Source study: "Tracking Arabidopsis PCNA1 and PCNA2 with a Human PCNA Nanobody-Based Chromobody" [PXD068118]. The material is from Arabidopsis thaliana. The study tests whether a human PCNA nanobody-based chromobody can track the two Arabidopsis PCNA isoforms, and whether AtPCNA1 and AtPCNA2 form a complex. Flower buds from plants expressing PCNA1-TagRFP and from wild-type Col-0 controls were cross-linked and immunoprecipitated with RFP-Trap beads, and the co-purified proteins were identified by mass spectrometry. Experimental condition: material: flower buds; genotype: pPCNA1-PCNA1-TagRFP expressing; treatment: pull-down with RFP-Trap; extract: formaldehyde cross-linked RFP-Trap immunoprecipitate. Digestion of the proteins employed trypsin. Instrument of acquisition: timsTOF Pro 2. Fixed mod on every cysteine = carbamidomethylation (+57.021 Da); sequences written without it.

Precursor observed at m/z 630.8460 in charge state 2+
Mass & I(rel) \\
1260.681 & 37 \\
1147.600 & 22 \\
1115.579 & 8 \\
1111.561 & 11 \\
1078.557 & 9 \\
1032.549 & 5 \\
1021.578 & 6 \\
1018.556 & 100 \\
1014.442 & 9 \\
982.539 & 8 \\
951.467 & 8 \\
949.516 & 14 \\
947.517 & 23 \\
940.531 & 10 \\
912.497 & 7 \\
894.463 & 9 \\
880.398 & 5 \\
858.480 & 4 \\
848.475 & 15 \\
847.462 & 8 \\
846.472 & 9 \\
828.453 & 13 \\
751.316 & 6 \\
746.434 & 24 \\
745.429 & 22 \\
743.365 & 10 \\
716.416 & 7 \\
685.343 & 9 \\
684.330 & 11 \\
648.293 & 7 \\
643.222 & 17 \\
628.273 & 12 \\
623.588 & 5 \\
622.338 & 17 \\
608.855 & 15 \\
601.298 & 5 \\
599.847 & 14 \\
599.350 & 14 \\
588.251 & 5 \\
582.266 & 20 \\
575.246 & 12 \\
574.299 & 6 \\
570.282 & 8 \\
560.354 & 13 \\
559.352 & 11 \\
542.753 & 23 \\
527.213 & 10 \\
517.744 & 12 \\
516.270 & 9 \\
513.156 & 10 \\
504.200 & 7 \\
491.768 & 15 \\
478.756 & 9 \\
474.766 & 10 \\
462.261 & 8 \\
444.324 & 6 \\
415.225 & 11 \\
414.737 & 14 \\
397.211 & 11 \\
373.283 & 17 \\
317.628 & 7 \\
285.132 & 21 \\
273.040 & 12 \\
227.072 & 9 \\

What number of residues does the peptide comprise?
Peptide length = 11 residues.

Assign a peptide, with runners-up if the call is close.
- IEATTWDALIK | almost certain

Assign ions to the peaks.
373.283 = y3 | 397.211 = b4-H2O | 414.737 = y7-H2O++ | 415.225 = b4 | 444.324 = y4 | 516.270 = b5 | 559.352 = y5 | 574.299 = y10++ | 622.338 = precursor-NH3++ | 684.330 = b6-H2O | 745.429 = y6 | 828.453 = y7-H2O | 846.472 = y7 | 947.517 = y8 | 1018.556 = y9 | 1147.600 = y10

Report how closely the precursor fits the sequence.
Error in ppm: +1.0 (calculated m/z 630.8454).